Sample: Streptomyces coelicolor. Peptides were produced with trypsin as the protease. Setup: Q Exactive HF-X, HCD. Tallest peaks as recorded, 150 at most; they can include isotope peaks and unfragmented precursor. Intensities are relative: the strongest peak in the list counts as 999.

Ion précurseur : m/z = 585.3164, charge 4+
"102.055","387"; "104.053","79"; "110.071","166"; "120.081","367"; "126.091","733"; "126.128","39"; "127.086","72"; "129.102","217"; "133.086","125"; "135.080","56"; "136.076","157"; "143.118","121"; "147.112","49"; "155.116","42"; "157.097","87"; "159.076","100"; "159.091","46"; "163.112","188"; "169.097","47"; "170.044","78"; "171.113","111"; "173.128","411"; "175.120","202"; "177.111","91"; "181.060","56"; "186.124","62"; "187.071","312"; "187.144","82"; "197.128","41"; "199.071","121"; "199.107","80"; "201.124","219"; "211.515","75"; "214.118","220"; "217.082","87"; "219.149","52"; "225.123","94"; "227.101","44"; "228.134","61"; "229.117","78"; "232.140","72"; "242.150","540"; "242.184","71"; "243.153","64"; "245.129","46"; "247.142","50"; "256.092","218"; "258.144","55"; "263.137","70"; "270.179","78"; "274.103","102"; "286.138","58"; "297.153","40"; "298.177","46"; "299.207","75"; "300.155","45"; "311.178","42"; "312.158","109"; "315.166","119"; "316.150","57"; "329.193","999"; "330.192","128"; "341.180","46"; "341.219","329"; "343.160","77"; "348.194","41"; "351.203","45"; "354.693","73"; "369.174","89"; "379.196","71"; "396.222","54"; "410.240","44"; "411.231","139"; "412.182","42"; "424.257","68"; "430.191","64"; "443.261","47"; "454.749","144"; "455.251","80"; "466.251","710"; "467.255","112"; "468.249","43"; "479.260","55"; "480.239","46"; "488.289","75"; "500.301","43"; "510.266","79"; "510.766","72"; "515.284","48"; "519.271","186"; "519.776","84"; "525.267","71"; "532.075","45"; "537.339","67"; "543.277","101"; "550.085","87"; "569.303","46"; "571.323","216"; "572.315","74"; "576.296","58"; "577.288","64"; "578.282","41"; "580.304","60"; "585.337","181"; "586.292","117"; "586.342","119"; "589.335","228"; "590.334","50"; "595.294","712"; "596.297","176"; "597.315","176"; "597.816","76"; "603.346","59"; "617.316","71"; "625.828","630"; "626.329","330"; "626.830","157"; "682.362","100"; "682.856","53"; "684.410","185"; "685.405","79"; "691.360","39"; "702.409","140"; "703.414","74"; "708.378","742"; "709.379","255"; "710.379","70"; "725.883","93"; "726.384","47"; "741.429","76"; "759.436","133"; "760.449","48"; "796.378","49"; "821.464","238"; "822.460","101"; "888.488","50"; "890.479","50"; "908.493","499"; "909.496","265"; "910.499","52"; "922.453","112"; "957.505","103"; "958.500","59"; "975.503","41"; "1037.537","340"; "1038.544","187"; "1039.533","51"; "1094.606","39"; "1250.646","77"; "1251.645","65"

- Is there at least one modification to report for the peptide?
  Yes, namely acetylation on K2.

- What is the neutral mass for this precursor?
  The expression (m/z − 1.00728) × 4 evaluates to 2337.236 Da.

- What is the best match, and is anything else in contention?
  AK(ac)VFTLGESLGGVESLIEHPGR
Confidence: 0.90
Also possible: (ac)-AKVFTLGESLGGVESLIEHPGR (0.05)
The doubt is over which residue is modified.

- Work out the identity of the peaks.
  175.120 = y1; 232.140 = y2; 329.193 = y3; 466.251 = y4; 595.294 = y5; 708.378 = y6; 354.693 = y6²⁺; 821.464 = y7; 411.231 = y7²⁺; 908.493 = y8; 454.749 = y8²⁺; 1037.537 = y9; 519.271 = y9²⁺; 597.315 = y11²⁺; 1250.646 = y12; 625.828 = y12²⁺; 682.362 = y13²⁺; 725.883 = y14²⁺; 242.150 = b2; 341.219 = b3; 171.113 = b3²⁺; 488.289 = b4; 589.335 = b5; 702.409 = b6; 759.436 = b7; 888.488 = b8; 975.503 = b9; 577.288 = y5-H2O; 691.360 = y6-NH3; 890.479 = y8-H2O; 510.266 = y9-H2O²⁺; 617.316 = y12-NH3²⁺; 225.123 = b2-NH3; 571.323 = b5-H2O; 572.315 = b5-NH3; 684.410 = b6-H2O; 741.429 = b7-H2O; 957.505 = b9-H2O; 479.260 = b9-H2O²⁺; 129.102 = internal GV-CO; 157.097 = internal GV; 159.076 = internal GE-CO; 173.128 = internal SL-CO; 187.071 = internal GE; 199.071 = internal ES-H2O; 201.124 = internal SL; 214.118 = internal GGV; 217.082 = internal ES; 219.149 = internal VF-CO; 228.134 = internal LGG; 229.117 = internal VE; 247.142 = internal VF; 256.092 = internal GES-H2O; 258.144 = internal SLG; 270.179 = internal K(ac)V; 274.103 = internal GES; 286.138 = internal GVE; 300.155 = internal LGE; 315.166 = internal SLGG; 316.150 = internal VES; 343.160 = internal GGVE; 348.194 = internal VFT; 102.055 = E immonium; 110.071 = H immonium; 120.081 = F immonium; 126.091 = K(ac)-NH3 immonium; 143.118 = K(ac) immonium; 243.153 = b2 iso1; 455.251 = y8²⁺ iso1; 467.255 = y4 iso1; 510.766 = y9-H2O²⁺ iso1; 519.776 = y9²⁺ iso1; 590.334 = b5 iso1; 596.297 = y5 iso1; 597.816 = y11²⁺ iso1; 626.329 = y12²⁺ iso1; 626.830 = y12²⁺ iso2; 703.414 = b6 iso1; 709.379 = y6 iso1; 710.379 = y6 iso2; 726.384 = y14²⁺ iso1; 909.496 = y8 iso1; 910.499 = y8 iso2; 958.500 = b9-H2O iso1; 1038.544 = y9 iso1; 1251.645 = y12 iso1

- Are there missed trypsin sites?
  No missed sites.